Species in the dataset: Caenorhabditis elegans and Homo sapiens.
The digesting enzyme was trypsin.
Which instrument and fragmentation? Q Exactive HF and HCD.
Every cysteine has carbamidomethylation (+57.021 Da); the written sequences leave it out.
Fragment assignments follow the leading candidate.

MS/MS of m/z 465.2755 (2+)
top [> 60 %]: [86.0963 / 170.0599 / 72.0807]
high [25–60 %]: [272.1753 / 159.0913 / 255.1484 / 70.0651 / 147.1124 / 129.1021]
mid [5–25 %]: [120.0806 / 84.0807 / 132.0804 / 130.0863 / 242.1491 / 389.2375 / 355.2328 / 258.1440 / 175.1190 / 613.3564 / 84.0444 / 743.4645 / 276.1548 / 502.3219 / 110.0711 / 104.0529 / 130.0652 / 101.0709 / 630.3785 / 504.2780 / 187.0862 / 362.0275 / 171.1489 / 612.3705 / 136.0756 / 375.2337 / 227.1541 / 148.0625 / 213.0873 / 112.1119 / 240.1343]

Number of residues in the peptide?
The peptide has 7 residues.

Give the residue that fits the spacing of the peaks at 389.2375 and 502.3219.
The two peaks differ by 113.0844; this matches leucine or isoleucine (L/I), residue mass 113.0841.

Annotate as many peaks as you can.
86.0963 Imm-L/I | 272.1753 a2 | 159.0913 Imm-W | 147.1124 y1 | 129.1021 y1-H2O | 84.0807 Imm-K-NH3 | 130.0863 y1-NH3 | 242.1491 IQ internal | 389.2375 y3 | 355.2328 IQL internal | 258.1440 y2-H2O | 613.3564 y5-NH3 | 84.0444 Imm-E-H2O | 743.4645 y6 | 276.1548 y2 | 502.3219 y4 | 101.0709 Imm-Q | 630.3785 y5 | 612.3705 y5-H2O

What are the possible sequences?
WIQLLEK
Confidence in the match: 0.99